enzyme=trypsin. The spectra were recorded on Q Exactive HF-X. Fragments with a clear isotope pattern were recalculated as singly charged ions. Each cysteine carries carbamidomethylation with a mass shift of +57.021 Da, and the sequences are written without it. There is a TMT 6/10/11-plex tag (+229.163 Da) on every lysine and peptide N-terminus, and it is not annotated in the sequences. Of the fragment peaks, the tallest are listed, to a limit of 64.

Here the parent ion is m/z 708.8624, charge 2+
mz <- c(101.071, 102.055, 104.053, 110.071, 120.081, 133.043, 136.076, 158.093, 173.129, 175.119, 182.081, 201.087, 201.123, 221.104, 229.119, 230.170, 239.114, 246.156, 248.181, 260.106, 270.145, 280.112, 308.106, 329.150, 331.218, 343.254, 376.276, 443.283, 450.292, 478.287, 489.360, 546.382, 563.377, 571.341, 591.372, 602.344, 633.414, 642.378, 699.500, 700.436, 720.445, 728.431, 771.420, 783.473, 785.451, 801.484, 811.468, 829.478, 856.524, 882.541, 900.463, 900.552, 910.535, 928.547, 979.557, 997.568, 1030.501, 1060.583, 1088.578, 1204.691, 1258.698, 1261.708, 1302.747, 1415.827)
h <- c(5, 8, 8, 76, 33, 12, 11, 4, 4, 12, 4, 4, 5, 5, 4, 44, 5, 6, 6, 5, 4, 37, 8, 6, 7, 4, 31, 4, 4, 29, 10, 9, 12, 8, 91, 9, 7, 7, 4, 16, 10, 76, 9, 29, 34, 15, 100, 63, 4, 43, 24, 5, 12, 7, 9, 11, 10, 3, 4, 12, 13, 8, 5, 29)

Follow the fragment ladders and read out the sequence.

Precursor m/z = 708.8624, charge = 2+, neutral mass = 1415.710 Da.

Reading from the N-terminal end, the b series starts at a proton (1.007):
b1 331.218: +330.211 = T with the terminal +229.16
b2 478.287: +147.069 = F
b3 591.372: +113.085 = L/I
b4 728.431: +137.059 = H
b5 829.478: +101.047 = T
b6 928.547: +99.069 = V
b7 1088.578: +160.031 = C(+57.02)
Between the last b ion and the whole peptide (MH+ - H2O): 310.13 = tentatively F + Y, order unknown

Reading, N- to C-terminus: TFLHTVC[310.13 Da] (unresolved stretches are given as masses). Any L could be I.

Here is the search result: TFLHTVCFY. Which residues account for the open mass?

FY weighs 310.132, for the gap of 310.13.
The peptide's calculated mass is 1415.711 Da.

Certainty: 0.99
Fragment assignments: 811.468 -> b5-H2O+; 591.372 -> b3+; 110.071 -> imm H; 728.431 -> b4+; 829.478 -> b5+; 230.170 -> intact tag; 280.112 -> internal CF-CO; 120.081 -> imm F; 478.287 -> b2+; 700.436 -> a4+; 801.484 -> a5+; 910.535 -> b6-H2O+; 563.377 -> a3+; 133.043 -> imm C(cam); 136.076 -> imm Y; 308.106 -> internal CF; 928.547 -> b6+; 331.218 -> b1+; 329.150 -> y2+; 900.552 -> a6+; 221.104 -> internal HT-H2O; 201.123 -> internal TV; 239.114 -> internal HT; 260.106 -> internal VC; 1088.578 -> b7+; 182.081 -> y1+; 450.292 -> a2+; 173.129 -> internal TV-CO; 1060.583 -> a7+